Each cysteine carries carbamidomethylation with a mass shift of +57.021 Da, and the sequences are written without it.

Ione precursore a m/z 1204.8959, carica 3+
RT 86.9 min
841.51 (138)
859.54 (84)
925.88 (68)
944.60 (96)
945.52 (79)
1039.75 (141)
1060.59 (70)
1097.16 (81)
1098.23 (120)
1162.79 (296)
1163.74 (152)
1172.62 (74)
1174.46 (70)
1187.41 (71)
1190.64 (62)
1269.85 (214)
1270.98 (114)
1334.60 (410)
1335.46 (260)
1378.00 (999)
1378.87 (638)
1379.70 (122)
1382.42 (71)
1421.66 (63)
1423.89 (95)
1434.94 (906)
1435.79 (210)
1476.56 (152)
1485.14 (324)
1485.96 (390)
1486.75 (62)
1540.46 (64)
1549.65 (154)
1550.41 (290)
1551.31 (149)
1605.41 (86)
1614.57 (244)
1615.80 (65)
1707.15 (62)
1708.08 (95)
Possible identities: {"VTDAEETLSEDVMDVEEINATFDDVGGLEDVKK": 0.90}
PTMs: none; Formula: C152H242N36O63S; Error: +2.7 ppm; Share of listed intensity explained: 42%; Source protein: AAA+ ATPase domain-containing protein (Tb05.28F8.390, Q57W41); Protein positions: 59-91; Organism: Trypanosoma brucei; Precursor neutral mass: 3611.666 Da; Stretches of unproven order: V1-T2, D3-E5, T7-L8, V15-E16, E17-N19, A20-F22, V25-K33
Peaks accounted for: 859.54 b8; 925.88 y17^2; 944.60 y9; 1039.75 y19^2; 1060.59 b19^2; 1097.16 y20^2; 1162.79 y21^2; 1172.62 b11-H2O; 1174.46 y11; 1190.64 b11; 1269.85 y23^2; 1334.60 y24^2; 1378.00 y25^2; 1485.14 y27^2; 1540.46 y28-H2O^2; 1549.65 y28^2; 1707.15 y31^2

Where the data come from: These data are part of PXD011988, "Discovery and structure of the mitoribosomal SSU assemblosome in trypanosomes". The sample is from Trypanosoma brucei brucei TREU927. Proteolysis was carried out with trypsin. Mass spectrometer used: LTQ Orbitrap Elite. Fragment tolerance: 0.5 m/z.